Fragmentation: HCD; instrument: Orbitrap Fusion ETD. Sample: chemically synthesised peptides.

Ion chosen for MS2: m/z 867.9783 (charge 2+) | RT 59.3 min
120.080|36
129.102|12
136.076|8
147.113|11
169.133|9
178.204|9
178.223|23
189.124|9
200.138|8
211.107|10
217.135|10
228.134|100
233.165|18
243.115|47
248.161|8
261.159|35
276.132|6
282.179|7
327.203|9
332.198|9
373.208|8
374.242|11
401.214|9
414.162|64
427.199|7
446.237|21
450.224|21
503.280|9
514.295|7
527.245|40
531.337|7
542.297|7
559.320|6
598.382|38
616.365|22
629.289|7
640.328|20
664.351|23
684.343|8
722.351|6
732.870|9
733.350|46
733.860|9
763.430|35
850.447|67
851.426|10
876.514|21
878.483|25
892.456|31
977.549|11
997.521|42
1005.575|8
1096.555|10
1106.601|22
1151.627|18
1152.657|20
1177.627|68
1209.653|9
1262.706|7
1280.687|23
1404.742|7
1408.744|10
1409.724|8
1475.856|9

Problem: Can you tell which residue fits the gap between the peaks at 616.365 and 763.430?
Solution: The peaks are 147.065 apart, matching phenylalanine (F) with residue mass 147.068.

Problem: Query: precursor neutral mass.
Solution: Mass (neutral) 1733.942 Da, computed as (m/z − 1.00728) × 2.

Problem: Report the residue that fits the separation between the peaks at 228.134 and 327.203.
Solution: Difference 99.069, in line with valine (V) (residue mass 99.068).

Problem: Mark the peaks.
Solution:
b2 228.13
immonium F 120.08
y6 763.43
y10 1280.69
y5 616.37
y7 876.51
y1-H2O 129.10
y3 374.24
y1 147.11
y11 1408.74
b2-NH3 211.11
b3 327.20
y4 503.28
a2 200.14

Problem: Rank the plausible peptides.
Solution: NLVQEFQIFLENLK (very high)

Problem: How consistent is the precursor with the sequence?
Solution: By calculation the m/z is 867.9749, which means an error of +3.9 ppm.

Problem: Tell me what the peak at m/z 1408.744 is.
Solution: Ion: y11. m/z: 1408.744. Corresponds to the last 11 residues (QEFQIFLENLK), charge 1+.

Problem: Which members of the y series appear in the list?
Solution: y1, y3, y4, y5, y6, y7, y10 and y11.